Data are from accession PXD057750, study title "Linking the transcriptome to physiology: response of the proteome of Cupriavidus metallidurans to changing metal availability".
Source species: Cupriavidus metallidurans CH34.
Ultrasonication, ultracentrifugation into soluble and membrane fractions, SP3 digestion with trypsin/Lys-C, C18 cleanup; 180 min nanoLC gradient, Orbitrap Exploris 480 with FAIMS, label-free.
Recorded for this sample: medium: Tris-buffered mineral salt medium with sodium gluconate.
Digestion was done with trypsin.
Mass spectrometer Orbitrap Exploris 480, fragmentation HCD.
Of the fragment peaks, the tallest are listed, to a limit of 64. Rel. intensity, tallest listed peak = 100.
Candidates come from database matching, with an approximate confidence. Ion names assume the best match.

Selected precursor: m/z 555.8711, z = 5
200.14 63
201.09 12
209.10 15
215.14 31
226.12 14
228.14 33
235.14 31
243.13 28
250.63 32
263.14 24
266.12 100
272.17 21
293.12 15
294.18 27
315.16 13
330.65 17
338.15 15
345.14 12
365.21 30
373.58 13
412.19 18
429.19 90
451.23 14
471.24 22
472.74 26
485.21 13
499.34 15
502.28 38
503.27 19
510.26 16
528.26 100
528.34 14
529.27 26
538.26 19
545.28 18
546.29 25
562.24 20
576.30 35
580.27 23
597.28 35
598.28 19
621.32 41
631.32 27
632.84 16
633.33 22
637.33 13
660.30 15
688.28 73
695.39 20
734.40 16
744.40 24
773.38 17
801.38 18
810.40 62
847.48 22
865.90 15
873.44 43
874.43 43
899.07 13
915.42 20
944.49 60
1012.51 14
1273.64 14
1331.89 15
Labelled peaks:
m/z 294.18: y(2) +FK
m/z 365.21: y(3) +A
m/z 502.28: y(4) +H
m/z 631.32: y(5) +E
m/z 744.40: y(6) +L
m/z 873.44: y(7) +E
m/z 944.49: y(8) +A
m/z 472.74: y(8)^2
m/z 1273.64: y(11) +DTL
m/z 637.33: y(11)^2
m/z 874.43: y(15)^2
m/z 266.12: b(2) +(+57.02)-AH
m/z 429.19: b(3) +Y
m/z 528.26: b(4) +V
m/z 688.28: b(5) +C(+57.02)
m/z 801.38: b(6) +L
m/z 915.42: b(7) +N
m/z 243.13: y(4)-NH3^2
m/z 865.90: y(15)-NH3^2
m/z 660.30: a(5)
m/z 773.38: a(6)
m/z 200.14: int(LN-CO)
m/z 201.09: int(AE)
m/z 209.10: int(HA)
m/z 215.14: int(TL)
m/z 228.14: int(LN)
m/z 235.14: int(YV-CO)
m/z 263.14: int(YV)
m/z 338.15: int(EHA)
m/z 451.23: int(LEHA)
m/z 485.21: int(EHAF)
Peptide: (+57.02)-AHYVC(+57.02)LNIEC(+57.02)GKDTLAELEHAFK
Certainty: 0.50
Competing matches: AH(+57.02)YVC(+57.02)LNIEC(+57.02)GKDTLAELEHAFK, probability 0.20